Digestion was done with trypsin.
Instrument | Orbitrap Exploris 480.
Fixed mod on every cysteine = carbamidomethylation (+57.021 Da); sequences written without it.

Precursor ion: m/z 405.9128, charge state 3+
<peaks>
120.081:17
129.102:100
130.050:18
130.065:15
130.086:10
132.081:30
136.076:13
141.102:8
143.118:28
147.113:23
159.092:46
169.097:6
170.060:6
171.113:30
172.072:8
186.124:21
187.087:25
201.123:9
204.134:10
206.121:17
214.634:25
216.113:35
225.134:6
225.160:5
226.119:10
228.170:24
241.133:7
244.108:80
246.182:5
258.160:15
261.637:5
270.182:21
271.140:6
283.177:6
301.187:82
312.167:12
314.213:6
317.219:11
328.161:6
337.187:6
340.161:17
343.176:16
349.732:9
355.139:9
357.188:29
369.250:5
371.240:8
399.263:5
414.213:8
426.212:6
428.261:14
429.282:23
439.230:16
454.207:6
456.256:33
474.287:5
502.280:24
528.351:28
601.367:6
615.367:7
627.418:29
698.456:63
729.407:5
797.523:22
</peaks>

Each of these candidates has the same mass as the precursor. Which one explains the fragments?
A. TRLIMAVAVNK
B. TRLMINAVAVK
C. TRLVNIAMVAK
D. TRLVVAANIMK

B fits best. Matched b and y ions by option: 7 for A, 11 for B, 5 for C and 4 for D.

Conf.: 0.99
Fragment matches:
ion	m/z
y1	147.113
y2	246.182
y3	317.219
y6	601.367
y6++	301.187
b2	258.160
b3	371.240
b3++	186.124
b4	502.280
b5	615.367
b6	729.407
y1-H2O	129.102
y1-NH3	130.086
y2-H2O	228.170
y4-NH3	399.263
b2-NH3	241.133
a4	474.287